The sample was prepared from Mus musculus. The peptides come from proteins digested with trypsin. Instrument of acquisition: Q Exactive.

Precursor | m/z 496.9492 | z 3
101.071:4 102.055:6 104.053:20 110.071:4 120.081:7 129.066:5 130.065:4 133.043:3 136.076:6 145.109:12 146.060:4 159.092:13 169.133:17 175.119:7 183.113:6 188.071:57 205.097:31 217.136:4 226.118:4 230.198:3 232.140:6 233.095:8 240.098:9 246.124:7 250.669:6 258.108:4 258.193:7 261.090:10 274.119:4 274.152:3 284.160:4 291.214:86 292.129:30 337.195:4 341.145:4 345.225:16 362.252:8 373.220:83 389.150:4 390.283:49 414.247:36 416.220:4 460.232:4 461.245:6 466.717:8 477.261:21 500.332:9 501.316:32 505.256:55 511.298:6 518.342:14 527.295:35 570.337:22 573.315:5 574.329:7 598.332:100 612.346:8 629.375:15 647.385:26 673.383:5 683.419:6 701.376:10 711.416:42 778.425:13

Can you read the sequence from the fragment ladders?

The precursor sits at m/z 496.9492 with charge 3+, so the neutral mass is 1487.826 Da.

Reading from the C-terminal end, the y series starts at water plus a proton (19.018):
y1 291.214: +272.196 = K(+144.10)
y2 390.283: +99.069 = V
y3 518.342: +128.059 = Q
y4 647.385: +129.043 = E
y5 778.425: +131.040 = M
MH+ - last y ion: 710.41 = an unassigned stretch

b series, N-terminal end first, starting from the mass of a proton (1.007):
b1 258.193: +257.186 = L/I with the terminal +144.10
b2 373.220: +115.027 = D
b4 527.295: +154.075 = a mass that would fit G + P
b5 598.332: +71.037 = A
b6 711.416: +113.084 = L/I

From these steps alone: [+144.1021]-LD(154.075 Da)ALMEQVK[+144.1021]. L stands for leucine or isoleucine, which have the same mass.

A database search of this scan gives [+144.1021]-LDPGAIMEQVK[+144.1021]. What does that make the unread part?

The gap of 154.075 is PG, calculated 154.074.
Whole peptide: calculated 1487.826 Da, measured 1487.826.

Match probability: 0.99
Annotation: 101.071 [imm Q] | 102.055 [imm E] | 104.053 [imm M] | 129.066 [int. GA] | 145.109 [intact tag] | 226.118 [int. PGA] | 230.198 [a1] | 233.095 [int. ME-CO] | 240.098 [int. EQ-H2O] | 258.108 [int. EQ] | 258.193 [b1] | 261.090 [int. ME] | 291.214 [y1] | 341.145 [int. DPGA] | 345.225 [a2] | 373.220 [b2] | 389.150 [int. MEQ] | 390.283 [y2] | 500.332 [y3-H2O] | 501.316 [y3-NH3] | 518.342 [y3] | 527.295 [b4] | 570.337 [a5] | 598.332 [b5] | 629.375 [y4-H2O] | 647.385 [y4] | 683.419 [a6] | 711.416 [b6] | 778.425 [y5]